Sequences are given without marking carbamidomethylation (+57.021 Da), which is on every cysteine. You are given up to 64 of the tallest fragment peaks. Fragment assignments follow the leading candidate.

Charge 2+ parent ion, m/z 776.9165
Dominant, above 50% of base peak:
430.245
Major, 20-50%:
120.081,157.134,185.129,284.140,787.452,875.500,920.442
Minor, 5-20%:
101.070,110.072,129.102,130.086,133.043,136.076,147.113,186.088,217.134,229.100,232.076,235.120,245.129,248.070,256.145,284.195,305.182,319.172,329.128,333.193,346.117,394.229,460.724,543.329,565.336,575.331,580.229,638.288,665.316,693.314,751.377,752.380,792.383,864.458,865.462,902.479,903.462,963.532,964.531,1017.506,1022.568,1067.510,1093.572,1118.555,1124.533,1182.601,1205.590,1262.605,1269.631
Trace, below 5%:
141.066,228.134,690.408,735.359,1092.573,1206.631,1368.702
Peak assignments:
imm F 120.08
y1-H2O 129.10
y1-NH3 130.09
imm C(cam) 133.04
y1 147.11
a2 157.13
b2 185.13
b3 284.20
y3 305.18
y5 565.34
y8 875.50
y9 1022.57
y10 1182.60
y11 1269.63
y12 1368.70
Shortlist:
  AIVSCFPNVFIASK | 99%
Mods: only the fixed ones
Calculated monoisotopic mass: 1551.8119 Da
Precursor error: +4.2 ppm
Bonds covered: 8 of 13
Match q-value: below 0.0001
Organism: Mus musculus
Measured neutral mass: 1551.818 Da
Apparently also in the isolation window: ANCPHIVQFGSTDDPFLPWK (3+, m/z 777.04): b2 186.09, y2 333.19, b3 346.12, y3 430.25, y4 543.33, b5 580.23, b6 693.31, y6 787.45, b7 792.38, y7 902.48, b8 920.44, y8 1017.51, b9 1067.51, y9 1118.56, b10 1124.53, y10 1205.59, y11 1262.61

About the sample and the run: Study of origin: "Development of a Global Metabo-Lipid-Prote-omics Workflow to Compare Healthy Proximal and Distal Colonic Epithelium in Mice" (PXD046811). Source species: Mus musculus. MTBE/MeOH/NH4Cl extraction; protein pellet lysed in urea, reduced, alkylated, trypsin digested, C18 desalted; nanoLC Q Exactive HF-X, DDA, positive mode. Sample conditions: genotype: wild type; health: healthy. Proteolytic enzyme: trypsin. Data were collected with HCD fragmentation on Q Exactive HF-X.